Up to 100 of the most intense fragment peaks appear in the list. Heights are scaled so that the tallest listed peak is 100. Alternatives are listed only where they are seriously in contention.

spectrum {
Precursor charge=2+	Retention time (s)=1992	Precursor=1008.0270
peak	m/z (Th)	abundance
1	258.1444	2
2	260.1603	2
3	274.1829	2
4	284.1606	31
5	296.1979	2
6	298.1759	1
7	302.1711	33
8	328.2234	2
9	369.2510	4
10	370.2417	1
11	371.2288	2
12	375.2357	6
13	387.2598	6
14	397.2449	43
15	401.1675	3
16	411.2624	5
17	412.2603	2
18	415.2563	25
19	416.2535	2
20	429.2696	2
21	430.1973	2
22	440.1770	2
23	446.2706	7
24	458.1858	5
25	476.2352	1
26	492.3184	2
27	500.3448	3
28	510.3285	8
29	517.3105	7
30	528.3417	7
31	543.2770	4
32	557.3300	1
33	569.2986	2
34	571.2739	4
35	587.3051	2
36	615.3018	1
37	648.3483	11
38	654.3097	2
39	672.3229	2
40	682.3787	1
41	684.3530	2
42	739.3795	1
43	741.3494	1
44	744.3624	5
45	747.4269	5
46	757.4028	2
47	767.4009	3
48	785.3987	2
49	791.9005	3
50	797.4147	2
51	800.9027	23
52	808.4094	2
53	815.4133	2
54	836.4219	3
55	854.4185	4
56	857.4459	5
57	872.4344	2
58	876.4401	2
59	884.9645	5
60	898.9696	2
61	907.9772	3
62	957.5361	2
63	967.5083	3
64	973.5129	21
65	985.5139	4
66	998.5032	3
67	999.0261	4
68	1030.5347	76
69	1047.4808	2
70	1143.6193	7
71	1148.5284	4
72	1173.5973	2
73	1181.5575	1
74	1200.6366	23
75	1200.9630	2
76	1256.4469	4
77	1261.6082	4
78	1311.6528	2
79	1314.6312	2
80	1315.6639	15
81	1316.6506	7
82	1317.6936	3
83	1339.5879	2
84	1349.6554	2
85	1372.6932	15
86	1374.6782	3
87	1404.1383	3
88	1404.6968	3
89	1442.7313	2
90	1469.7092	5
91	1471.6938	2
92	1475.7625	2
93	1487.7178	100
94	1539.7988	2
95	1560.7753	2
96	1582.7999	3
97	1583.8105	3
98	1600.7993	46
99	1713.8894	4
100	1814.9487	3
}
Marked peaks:
y2 274.1829
y3 375.2357
y4 446.2706
y5 517.3105
y6 648.3483
y7 747.4269
y9 973.5129
y10 1030.5347
y11 1143.6193
y12 1200.6366
y13 1315.6639
y14 1372.6932
y15 1487.7178
y15++ 744.3624
y16 1600.7993
y16++ 800.9027
y17 1713.8894
y17++ 857.4459
y18 1814.9487
y18++ 907.9772
b3 302.1711
b4 415.2563
b5 528.3417
b8 815.4133
b9 872.4344
b10 985.5139
y15-H2O 1469.7092
y16-H2O 1582.7999
y16-H2O++ 791.9005
y18-H2O++ 898.9696
b3-H2O 284.1606
b4-H2O 397.2449
b5-H2O 510.3285
b7-H2O 682.3787
b8-H2O 797.4147
b9-H2O 854.4185
b10-H2O 967.5083
a4 387.2598
a5 500.3448
parent-H2O++ 999.0261
internal TII 328.2234
internal IN(+0.98)GD 401.1675
y16-H2O M+1 1583.8105
Plausible peptides:
#1 TVTIIN(+0.98)GDGIGPEVMAATVR, 0.99
Modifications: deamidation on N6
Elemental formula: C86H147N23O30S
Monoisotopic mass: 2014.0405 Da
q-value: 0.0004
Organism: Myxococcus xanthus
Precursor neutral mass: 2014.039 Da

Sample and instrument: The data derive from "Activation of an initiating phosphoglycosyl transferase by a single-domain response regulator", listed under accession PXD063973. Material from Myxococcus xanthus DK 1622 was analysed. Sample conditions: strain: DK1622 background; material: cells. The peptides result from digestion with trypsin. Acquisition: HCD on Orbitrap Exploris 480.